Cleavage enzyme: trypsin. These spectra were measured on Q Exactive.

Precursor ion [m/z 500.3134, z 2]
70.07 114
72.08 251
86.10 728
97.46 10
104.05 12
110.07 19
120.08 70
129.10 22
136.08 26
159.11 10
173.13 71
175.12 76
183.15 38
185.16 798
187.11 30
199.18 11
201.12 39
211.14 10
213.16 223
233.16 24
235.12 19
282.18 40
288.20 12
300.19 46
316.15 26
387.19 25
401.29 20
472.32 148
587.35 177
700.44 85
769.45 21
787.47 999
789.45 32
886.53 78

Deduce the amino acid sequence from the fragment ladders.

Precursor m/z = 500.3134, charge = 2+, neutral mass = 998.612 Da.

y ladder, starting at 19.018 for water plus a proton, read from the C-terminus:
y1 175.12: +156.10 = R
y2 288.20: +113.08 = L/I
y3 401.29: +113.09 = L/I
y4 472.32: +71.03 = A
y5 587.35: +115.03 = D
y6 700.44: +113.09 = L/I
y7 787.47: +87.03 = S
y8 886.53: +99.06 = V
Gap from the last y ion to MH+: 113.09 = L/I

Stepping through the b ions from the N-terminus, beginning from a proton (1.007):
b2 213.16: +212.15 = a gap that may be L/I + V (this step gives no order)
b3 300.19: +87.03 = S

The matched sequence, IVSLDALLR, has a theoretical mass of 998.612 Da. These steps cannot tell L from I.

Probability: 99%
Explained peaks:
immonium V: 72.08
immonium L/I: 86.10
internal VS-CO: 159.11
internal SL-CO: 173.13
y1: 175.12
a2: 185.16
internal VS: 187.11
internal SL: 201.12
b2: 213.16
b3-H2O: 282.18
y2: 288.20
b3: 300.19
internal SLD: 316.15
internal SLDA: 387.19
y3: 401.29
y4: 472.32
y5: 587.35
y6: 700.44
y7-H2O: 769.45
y7: 787.47
y8: 886.53